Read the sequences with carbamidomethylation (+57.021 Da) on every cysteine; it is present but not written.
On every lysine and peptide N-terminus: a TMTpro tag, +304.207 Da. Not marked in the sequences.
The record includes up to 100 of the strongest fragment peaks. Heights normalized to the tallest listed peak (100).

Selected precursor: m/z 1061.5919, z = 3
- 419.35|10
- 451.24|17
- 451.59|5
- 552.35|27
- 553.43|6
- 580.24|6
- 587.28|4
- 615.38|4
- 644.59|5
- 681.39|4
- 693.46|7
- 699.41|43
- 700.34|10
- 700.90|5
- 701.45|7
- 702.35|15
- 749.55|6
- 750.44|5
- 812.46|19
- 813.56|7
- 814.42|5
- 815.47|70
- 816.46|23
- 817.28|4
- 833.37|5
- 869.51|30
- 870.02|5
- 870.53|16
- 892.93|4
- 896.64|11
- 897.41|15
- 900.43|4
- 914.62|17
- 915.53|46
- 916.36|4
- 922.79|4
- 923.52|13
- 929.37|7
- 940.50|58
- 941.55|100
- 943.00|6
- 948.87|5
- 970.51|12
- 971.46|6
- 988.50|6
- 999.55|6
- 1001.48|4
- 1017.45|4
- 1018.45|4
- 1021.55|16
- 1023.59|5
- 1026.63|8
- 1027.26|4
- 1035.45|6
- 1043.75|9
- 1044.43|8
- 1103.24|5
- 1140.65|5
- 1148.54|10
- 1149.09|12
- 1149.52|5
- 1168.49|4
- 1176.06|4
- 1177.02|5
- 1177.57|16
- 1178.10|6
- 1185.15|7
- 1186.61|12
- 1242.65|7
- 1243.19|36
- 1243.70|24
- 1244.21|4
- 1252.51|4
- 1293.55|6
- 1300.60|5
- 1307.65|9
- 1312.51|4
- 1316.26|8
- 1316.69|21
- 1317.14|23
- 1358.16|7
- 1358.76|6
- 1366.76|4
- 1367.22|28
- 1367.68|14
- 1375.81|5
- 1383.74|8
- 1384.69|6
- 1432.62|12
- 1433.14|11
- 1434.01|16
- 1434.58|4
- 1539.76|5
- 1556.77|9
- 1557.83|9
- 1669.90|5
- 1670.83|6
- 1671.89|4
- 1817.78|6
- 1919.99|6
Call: NPADIPW(+3.99)GQLGVDIVIESTGIFTK, probable
Formula: C133[13C]14H234N30[15N]4O43
Calculated monoisotopic mass: 3181.7520 Da
Error: +0.6 ppm
Explained intensity: 38%
Bonds covered: 13 of 23
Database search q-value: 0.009
Protein match: NAD-dependent glyceraldehyde-3-phosphate dehydrogenase (KY5_1871c, A0A291Q5A1)
Position in protein: 80-103
Measured neutral mass: 3181.754 Da
Fragment ions:
| m/z | ion |
|---|---|
| 451.24 | y1 +K |
| 552.35 | y2 +T |
| 699.41 | y3 +F |
| 812.46 | y4 +I |
| 869.51 | y5 +G |
| 970.51 | y6 +T |
| 1186.61 | y8 +ES |
| 419.35 | b1 +N |
| 587.28 | b3 +PA |
| 702.35 | b4 +D |
| 815.47 | b5 +I |
| 1556.77 | b12 |
| 892.93 | b14++ +DI |
| 1242.65 | b21++ |
| 1316.69 | b22++ +F |
| 1367.22 | b23++ +T |
| 681.39 | y3-H2O |
| 1383.74 | b10-NH3 |
| 1539.76 | b12-NH3 |
| 1148.54 | b19-H2O++ |
| 1177.57 | b20-H2O++ or b20-NH3++ |
| 1307.65 | b22-H2O++ or b22-NH3++ |
| 553.43 | y2 isotope |
| 700.34 | y3 isotope |
| 813.56 | y4 isotope |
| 816.46 | b5 isotope |
| 971.46 | y6 isotope |
| 1384.69 | b10-NH3 isotope |
| 1557.83 | b12 isotope |

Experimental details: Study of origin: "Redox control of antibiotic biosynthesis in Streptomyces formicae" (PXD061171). The analysed material came from Streptomyces formicae. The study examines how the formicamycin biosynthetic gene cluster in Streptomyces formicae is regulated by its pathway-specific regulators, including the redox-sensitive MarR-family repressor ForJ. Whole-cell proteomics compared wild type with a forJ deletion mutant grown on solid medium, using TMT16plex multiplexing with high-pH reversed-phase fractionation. Sample details: material: whole-cell biomass; medium: SFM agar; time: 5 days growth. Protease for the digest: trypsin. For these measurements the instrument was Orbitrap Eclipse and fragmentation was done by CID. Fragment tolerance: 0.5 m/z.